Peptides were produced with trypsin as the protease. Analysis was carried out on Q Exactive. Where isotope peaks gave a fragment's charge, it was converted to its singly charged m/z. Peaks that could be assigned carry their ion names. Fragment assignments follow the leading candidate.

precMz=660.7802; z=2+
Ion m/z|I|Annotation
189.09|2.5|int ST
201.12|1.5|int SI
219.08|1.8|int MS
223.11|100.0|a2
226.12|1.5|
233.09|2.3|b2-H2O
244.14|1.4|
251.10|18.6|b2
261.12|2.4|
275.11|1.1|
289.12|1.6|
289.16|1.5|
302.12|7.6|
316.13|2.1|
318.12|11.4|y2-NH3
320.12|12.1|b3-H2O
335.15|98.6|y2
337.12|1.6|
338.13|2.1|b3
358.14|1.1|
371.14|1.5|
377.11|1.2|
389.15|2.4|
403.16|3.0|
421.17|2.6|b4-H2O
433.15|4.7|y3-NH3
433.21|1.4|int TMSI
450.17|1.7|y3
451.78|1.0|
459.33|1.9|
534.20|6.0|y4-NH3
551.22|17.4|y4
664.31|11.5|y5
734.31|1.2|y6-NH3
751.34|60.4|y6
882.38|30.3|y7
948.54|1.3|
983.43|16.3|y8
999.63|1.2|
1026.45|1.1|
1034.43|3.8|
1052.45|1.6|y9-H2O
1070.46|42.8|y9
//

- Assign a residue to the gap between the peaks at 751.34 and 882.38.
  They sit 131.04 apart, and that matches methionine (M) (residue mass 131.04).

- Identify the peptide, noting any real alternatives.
  SYSTMSITDC[Carbamidomethyl]R (confident)

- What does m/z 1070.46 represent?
  The ion observed at m/z 1070.46 is y9. It represents the last 9 residues (STMSITDCR), charge 1+.

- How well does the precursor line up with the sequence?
  Since the calculated m/z is 660.7816, the error works out to -2.1 ppm.

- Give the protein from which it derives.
  Ribonuclease pancreatic (RNASE1, P61823, Bos taurus), residues 101 to 111.

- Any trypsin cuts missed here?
  No, none.